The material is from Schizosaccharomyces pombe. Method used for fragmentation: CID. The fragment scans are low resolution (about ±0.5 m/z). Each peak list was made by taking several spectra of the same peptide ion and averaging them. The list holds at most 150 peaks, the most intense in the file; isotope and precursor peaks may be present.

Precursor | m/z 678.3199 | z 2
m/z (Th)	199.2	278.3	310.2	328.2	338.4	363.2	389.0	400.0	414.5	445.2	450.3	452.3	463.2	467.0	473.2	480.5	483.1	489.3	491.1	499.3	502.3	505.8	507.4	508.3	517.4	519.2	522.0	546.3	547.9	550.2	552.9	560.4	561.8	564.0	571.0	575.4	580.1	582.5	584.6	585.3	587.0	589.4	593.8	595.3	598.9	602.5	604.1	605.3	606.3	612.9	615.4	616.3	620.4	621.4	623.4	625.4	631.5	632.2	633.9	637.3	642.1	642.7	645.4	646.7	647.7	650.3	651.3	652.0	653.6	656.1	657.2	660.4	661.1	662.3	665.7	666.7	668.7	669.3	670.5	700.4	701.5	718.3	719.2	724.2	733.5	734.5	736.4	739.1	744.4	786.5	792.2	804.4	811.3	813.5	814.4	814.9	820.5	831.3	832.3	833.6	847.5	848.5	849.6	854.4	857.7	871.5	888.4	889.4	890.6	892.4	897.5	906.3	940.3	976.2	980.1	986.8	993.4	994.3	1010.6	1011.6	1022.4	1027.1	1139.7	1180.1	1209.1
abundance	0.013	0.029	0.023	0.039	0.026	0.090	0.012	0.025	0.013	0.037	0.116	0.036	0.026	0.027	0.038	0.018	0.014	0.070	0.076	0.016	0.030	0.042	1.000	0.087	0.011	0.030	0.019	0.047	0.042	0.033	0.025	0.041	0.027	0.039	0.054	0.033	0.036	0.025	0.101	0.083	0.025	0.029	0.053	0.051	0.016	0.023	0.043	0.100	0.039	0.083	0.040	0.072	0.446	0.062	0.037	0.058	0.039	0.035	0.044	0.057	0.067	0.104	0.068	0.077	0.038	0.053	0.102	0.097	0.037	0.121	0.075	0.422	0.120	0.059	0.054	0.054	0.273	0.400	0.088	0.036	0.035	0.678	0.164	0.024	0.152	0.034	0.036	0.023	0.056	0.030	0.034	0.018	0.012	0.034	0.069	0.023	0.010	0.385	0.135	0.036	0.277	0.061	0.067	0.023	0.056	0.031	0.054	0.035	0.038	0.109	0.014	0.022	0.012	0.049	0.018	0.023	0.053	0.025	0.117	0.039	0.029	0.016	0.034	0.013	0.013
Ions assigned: 328.2 b3-H2O, 363.2 y3, 450.3 y4, 489.3 y5-H2O, 507.4 y5, 508.3 y5 M+1, 595.3 a5, 605.3 b5-H2O, 620.4 y6, 621.4 y6 M+1, 623.4 b5, 669.3 precursor-H2O 2+, 718.3 b6-H2O, 719.2 b6-H2O M+1, 733.5 y7, 734.5 y7 M+1, 736.4 b6, 847.5 y8, 848.5 y8 M+1, 849.6 b7, 888.4 b8-H2O, 1010.6 y9, 1011.6 y9 M+1, 1139.7 y10
Proposed peptides:
1. ESEYNLIGSSEK: 0.99
Explained intensity: 44%; Bonds covered: 8 of 11; Source protein: Uncharacterized protein C57A7.06 (SPAC57A7.06, P87137); Residues: 276-287; Taxon: Schizosaccharomyces pombe; Order taken from the database: E1-S2, S10-K12